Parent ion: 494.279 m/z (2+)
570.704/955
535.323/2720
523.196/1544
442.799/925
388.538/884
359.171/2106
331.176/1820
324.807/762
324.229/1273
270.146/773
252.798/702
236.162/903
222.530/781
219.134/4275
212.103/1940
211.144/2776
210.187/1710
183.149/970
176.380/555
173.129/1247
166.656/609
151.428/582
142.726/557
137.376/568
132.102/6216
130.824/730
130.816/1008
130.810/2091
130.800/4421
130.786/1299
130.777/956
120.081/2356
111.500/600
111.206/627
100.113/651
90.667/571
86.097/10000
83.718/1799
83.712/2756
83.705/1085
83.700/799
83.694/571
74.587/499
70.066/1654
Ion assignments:
| m/z | ion |
|---|---|
| 70.066 | imm. P |
| 86.097 | imm. L/I |
| 120.081 | imm. F |
| 132.102 | y1 |
| 183.149 | a2 |
| 211.144 | b2 |
| 212.103 | int PN |
| 219.134 | y2 |
| 324.229 | b3 |
| 359.171 | int PNF |
| 535.323 | b5 |
Ranked matches:
- LPLPNFSSL (99%)
Calculated monoisotopic mass: 986.5437 Da
Bond coverage: 5 of 8
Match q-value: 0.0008
Protein match: Vimentin (VIM, P08670)
Location: 413-421

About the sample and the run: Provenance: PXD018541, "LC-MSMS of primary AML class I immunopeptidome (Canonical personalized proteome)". The sample was taken from Homo sapiens. Recorded for this sample: material: leukemic blasts; clinical group: acute myeloid leukemia; extract: MHC class I peptides. Digestion enzyme: none used. The data come from Q Exactive HF.